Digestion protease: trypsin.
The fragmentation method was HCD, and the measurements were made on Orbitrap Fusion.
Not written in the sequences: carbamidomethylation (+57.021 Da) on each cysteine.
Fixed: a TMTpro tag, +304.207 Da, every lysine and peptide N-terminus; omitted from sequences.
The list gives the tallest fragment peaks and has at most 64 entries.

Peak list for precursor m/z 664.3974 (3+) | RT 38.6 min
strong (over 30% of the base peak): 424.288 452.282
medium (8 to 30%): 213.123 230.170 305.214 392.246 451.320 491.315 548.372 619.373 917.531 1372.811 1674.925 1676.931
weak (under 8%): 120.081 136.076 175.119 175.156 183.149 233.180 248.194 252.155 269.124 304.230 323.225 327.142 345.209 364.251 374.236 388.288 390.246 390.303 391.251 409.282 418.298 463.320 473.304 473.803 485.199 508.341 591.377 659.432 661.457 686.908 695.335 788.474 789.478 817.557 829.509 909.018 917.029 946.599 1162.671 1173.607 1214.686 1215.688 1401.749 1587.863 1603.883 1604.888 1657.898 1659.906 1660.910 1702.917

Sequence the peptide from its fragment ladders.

Taking the precursor at m/z 664.3974 with its charge of 3+, we get a neutral mass of 1990.170 Da.

y ladder, starting at 19.018 for water plus a proton, read from the C-terminus:
y1 451.320: +432.302 = K(+304.21)
y2 548.372: +97.052 = P
y3 661.457: +113.085 = L/I
y4 817.557: +156.100 = R
y5 946.599: +129.042 = E
y7 1162.671: +216.072 = a gap (could be D + T, or E + S, in either order)
y9 1372.811: +210.140 = a gap (could be L/I + P, in either order)
From the last y ion to the whole peptide (MH+): 618.37 = an open gap

We read the b series from the N-terminus, starting from a proton (1.007):
b1 392.246: +391.239 = S with the terminal +304.21
b2 491.315: +99.069 = V
b3 619.373: +128.058 = Q
b5 829.509: +210.136 = a gap (could be L/I + P, in either order)

Result: SVQ<210.136><216.072>ERLPK, incomplete where a mass is shown. L stands for leucine or isoleucine, which have the same mass.

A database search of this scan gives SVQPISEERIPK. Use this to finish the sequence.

PI weighs 210.137, for the gap of 210.136.
SE weighs 216.075, for the gap of 216.072.
Peptide mass: 1990.171 Da (calculated).

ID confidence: confident
Labelled peaks:
305.214  intact tag
364.251  a1
392.246  b1
409.282  y4^2+
451.320  y1
463.320  a2
473.304  b2-H2O
473.803  y5^2+
491.315  b2
548.372  y2
591.377  a3
619.373  b3
661.457  y3
686.908  y9^2+
817.557  y4
829.509  b5
946.599  y5
1162.671  y7
1372.811  y9